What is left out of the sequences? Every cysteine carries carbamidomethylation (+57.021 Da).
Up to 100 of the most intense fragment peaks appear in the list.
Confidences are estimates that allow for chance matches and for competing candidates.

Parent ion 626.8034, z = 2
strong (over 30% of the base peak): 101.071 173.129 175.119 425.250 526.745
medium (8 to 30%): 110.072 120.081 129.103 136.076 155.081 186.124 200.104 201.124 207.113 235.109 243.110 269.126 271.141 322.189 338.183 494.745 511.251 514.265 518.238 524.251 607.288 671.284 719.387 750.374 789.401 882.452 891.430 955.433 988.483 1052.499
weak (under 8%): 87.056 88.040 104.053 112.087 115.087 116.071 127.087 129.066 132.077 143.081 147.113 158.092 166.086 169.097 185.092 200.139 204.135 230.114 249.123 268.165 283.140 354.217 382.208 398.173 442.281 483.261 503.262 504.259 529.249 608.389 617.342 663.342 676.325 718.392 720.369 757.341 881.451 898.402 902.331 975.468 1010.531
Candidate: TVPGNLM(+15.99)GEYR (secure)
Mods: oxidation on M7
Matched intensity: 56%
Backbone bonds with an ion: 7 of 10
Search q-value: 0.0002
Order taken from the database: T1-V2, N5-L6, G8-E9
Ions assigned: 87.06 = immonium N | 104.05 = immonium M | 112.09 = immonium R-NH3 | 127.09 = int. PG-CO | 136.08 = immonium Y | 155.08 = int. PG | 158.09 = y1-NH3 | 173.13 = a2 | 175.12 = y1 | 201.12 = b2 | 269.13 = int. PGN | 338.18 = y2 | 382.21 = int. PGNL | 494.75 = y9-CH4SO++ | 518.24 = y9-NH3++ | 524.25 = y4 | 526.75 = y9++ | 529.25 = int. PGNLM(+15.99) | 607.29 = y5-CH4SO | 671.28 = y5 | 720.37 = y6-CH4SO | 891.43 = y8-CH4SO | 898.40 = y7 | 955.43 = y8 | 988.48 = y9-CH4SO | 1052.50 = y9

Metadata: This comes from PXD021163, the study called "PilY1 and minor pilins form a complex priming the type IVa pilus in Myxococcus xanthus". The sample was prepared from Myxococcus xanthus DK 1622. Conditions of this sample: strain: DK1622 derivative. The digestion used trypsin. Instrument = Q Exactive.